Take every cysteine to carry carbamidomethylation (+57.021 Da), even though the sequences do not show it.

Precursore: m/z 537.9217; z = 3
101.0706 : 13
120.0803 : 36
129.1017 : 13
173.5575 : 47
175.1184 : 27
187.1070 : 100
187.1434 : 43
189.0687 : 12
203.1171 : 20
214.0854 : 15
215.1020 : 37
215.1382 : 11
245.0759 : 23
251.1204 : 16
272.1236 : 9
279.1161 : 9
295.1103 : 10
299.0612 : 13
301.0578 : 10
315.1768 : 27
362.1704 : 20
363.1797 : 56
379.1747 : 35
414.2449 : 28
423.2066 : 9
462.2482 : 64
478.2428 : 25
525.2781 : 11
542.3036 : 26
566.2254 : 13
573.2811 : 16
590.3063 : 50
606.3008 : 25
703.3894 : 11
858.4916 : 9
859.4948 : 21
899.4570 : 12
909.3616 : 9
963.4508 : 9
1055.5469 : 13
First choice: DVFM(+15.99)GVDELQVGMR - 99%
Formula: C68H110N18O23S2
Mass error: +0.0 ppm
Cleavages seen: 8 of 13
Neutral mass: 1610.743 Da
Stretches of unproven order: D1-V2, M4-G5, V6-E8, G12-M13
Marked peaks: 101.0706: immonium Q | 120.0803: immonium F | 175.1184: y1 | 187.1070: a2 | 189.0687: GM internal | 215.1020: b2 | 245.0759: DE internal | 272.1236: GVD internal | 295.1103: FM(+15.99) internal | 362.1704: b3 | 363.1797: y3 | 462.2482: y4 | 566.2254: b5 | 573.2811: y5-NH3 | 590.3063: y5 | 703.3894: y6 | 909.3616: b8

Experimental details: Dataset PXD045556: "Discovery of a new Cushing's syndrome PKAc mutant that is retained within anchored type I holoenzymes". The study covers Escherichia coli and Homo sapiens. Sample details: material: purified recombinant PKA catalytic subunit; genotype: PKAc W196G; method: nano-LC C18, Orbitrap Fusion, HCD DDA.